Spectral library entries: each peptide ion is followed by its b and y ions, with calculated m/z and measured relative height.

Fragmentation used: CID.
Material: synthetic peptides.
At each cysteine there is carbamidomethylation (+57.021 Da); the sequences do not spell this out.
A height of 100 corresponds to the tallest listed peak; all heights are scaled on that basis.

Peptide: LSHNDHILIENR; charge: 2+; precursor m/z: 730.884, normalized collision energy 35
<peaks>
ion 289.16: 21 "y2"
ion 338.18: 5 "b3"
ion 418.20: 20 "y3"
ion 452.23: 4 "b4"
ion 505.27: 2 "y8++"
ion 531.29: 21 "y4"
ion 562.30: 9 "y9++"
ion 567.25: 20 "b5"
ion 630.83: 100 "y10++"
ion 644.37: 43 "y5"
ion 674.34: 26 "y11++"
ion 704.31: 22 "b6"
ion 757.46: 19 "y6"
ion 817.40: 24 "b7"
ion 894.52: 42 "y7"
ion 930.48: 16 "b8"
ion 1009.54: 17 "y8"
ion 1043.56: 19 "b9"
ion 1123.59: 25 "y9"
ion 1172.61: 18 "b10"
ion 1260.64: 1 "y10"
ion 1286.65: 2 "b11"
</peaks>

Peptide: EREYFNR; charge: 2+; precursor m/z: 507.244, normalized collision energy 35
<peaks>
ion 175.12: 5 "y1"
ion 286.15: 5 "b2"
ion 289.16: 4 "y2"
ion 415.19: 7 "b3"
ion 436.23: 9 "y3"
ion 442.72: 100 "y6++"
ion 578.26: 2 "b4"
ion 599.29: 12 "y4"
ion 725.33: 4 "b5"
ion 728.34: 14 "y5"
ion 839.37: 7 "b6"
</peaks>

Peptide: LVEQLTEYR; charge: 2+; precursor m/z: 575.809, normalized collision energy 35
<peaks>
ion 175.12: 3 "y1"
ion 213.16: 23 "b2"
ion 338.18: 37 "y2"
ion 341.18: 1 "y5++"
ion 342.20: 9 "b3"
ion 467.22: 32 "y3"
ion 470.26: 43 "b4"
ion 519.27: 4 "y8++"
ion 568.27: 70 "y4"
ion 583.34: 17 "b5"
ion 681.36: 34 "y5"
ion 684.39: 12 "b6"
ion 809.42: 35 "y6"
ion 813.44: 10 "b7"
ion 938.46: 100 "y7"
ion 976.50: 6 "b8"
ion 1037.53: 4 "y8"
</peaks>

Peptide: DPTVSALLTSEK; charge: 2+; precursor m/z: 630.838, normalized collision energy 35
<peaks>
ion 213.09: 2 "b2"
ion 276.16: 1 "y2"
ion 314.13: 7 "b3"
ion 363.19: 11 "y3"
ion 413.20: 10 "b4"
ion 464.24: 17 "y4"
ion 474.27: 2 "y9++"
ion 500.24: 11 "b5"
ion 524.80: 6 "y10++"
ion 571.27: 7 "b6"
ion 573.32: 13 "y11++"
ion 577.32: 19 "y5"
ion 684.36: 10 "b7"
ion 690.40: 15 "y6"
ion 761.44: 17 "y7"
ion 797.44: 15 "b8"
ion 848.47: 100 "y8"
ion 898.49: 9 "b9"
ion 947.54: 14 "y9"
ion 1048.59: 6 "y10"
ion 1114.56: 3 "b11"
</peaks>

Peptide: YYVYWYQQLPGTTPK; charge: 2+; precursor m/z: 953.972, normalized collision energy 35
<peaks>
ion 327.13: 7 "b2"
ion 345.21: 7 "y3"
ion 357.21: 1 "y7++"
ion 426.20: 9 "b3"
ion 503.28: 2 "y5"
ion 589.27: 4 "b4"
ion 600.34: 100 "y6"
ion 659.84: 2 "y11++"
ion 713.42: 25 "y7"
ion 741.37: 10 "y12++"
ion 775.34: 15 "b5"
ion 790.91: 7 "y13++"
ion 841.48: 17 "y8"
ion 938.41: 16 "b6"
ion 969.54: 18 "y9"
ion 1066.47: 8 "b7"
ion 1132.60: 45 "y10"
ion 1194.53: 16 "b8"
ion 1307.61: 65 "b9"
ion 1318.68: 29 "y11"
ion 1404.66: 2 "b10"
ion 1481.74: 16 "y12"
ion 1562.73: 12 "b12"
ion 1580.81: 2 "y13"
ion 1663.78: 8 "b13"
</peaks>

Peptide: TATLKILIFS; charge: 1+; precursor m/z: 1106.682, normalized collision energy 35
<peaks>
ion 387.22: 1 "b4"
ion 515.32: 3 "b5"
ion 628.40: 17 "b6"
ion 720.47: 1 "y6"
ion 741.49: 29 "b7"
ion 833.55: 1 "y7"
ion 854.57: 99 "b8"
ion 934.60: 1 "y8"
ion 1001.64: 100 "b9"
</peaks>